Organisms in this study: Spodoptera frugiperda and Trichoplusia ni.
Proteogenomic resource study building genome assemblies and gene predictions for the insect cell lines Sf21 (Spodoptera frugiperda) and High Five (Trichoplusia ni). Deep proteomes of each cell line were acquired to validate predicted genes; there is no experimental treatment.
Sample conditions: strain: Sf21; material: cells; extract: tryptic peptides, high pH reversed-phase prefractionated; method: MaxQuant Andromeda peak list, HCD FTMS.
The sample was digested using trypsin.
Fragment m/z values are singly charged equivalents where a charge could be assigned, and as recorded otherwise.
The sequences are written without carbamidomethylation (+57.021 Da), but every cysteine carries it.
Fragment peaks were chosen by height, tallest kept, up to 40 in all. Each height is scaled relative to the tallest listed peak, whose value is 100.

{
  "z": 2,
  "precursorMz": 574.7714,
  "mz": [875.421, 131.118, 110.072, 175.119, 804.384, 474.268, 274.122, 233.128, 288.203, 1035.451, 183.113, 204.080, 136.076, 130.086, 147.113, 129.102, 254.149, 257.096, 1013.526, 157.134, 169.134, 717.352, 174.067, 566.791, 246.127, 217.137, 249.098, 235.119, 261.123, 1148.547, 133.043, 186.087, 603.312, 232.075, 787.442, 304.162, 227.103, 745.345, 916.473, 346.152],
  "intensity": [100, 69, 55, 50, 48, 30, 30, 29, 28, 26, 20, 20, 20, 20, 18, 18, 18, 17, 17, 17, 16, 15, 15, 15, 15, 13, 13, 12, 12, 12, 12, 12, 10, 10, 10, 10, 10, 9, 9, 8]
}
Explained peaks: 133.04 imm C(cam); 175.12 y1+; 246.13 a2+; 274.12 b2+; 304.16 y2+; 474.27 y4+; 603.31 y5+; 717.35 y6+; 804.38 y7+; 875.42 y8+; 1035.45 y9+
Peptide candidates:
#1 LCASNEGIER: 99%
Mods: only the fixed ones
Elemental formula: C45H77N15O18S
Calculated mass: 1147.5292 Da
Precursor mass error: -0.8 ppm
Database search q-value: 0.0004
Order taken from the database: G7-I8